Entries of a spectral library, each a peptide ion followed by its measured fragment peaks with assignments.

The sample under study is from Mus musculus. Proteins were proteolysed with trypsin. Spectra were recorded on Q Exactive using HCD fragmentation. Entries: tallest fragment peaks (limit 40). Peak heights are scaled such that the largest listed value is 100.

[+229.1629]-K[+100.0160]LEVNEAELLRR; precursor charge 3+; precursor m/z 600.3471
101.071 4
102.055 7 E immonium
110.072 3
112.087 4 R-NH3 immonium
116.071 3
120.081 34
136.076 8
175.119 21 y1
188.159 3
199.071 3
230.170 33 cleaved tag
244.092 3
276.134 3
279.197 5 y4++
293.184 100
295.179 5
343.253 3
349.244 3
376.275 5
377.238 6
379.237 4 y6++
433.297 30
442.323 3
448.276 11
458.281 21 b1
491.318 3
519.313 22
540.361 3 y4-NH3
548.323 9
550.315 3 y9++
571.365 13 b2
635.355 2
654.380 4
672.413 3 a3
682.375 18
700.407 15 b3
799.475 4 b4
821.956 3
822.457 4
829.444 5
Probability: 90%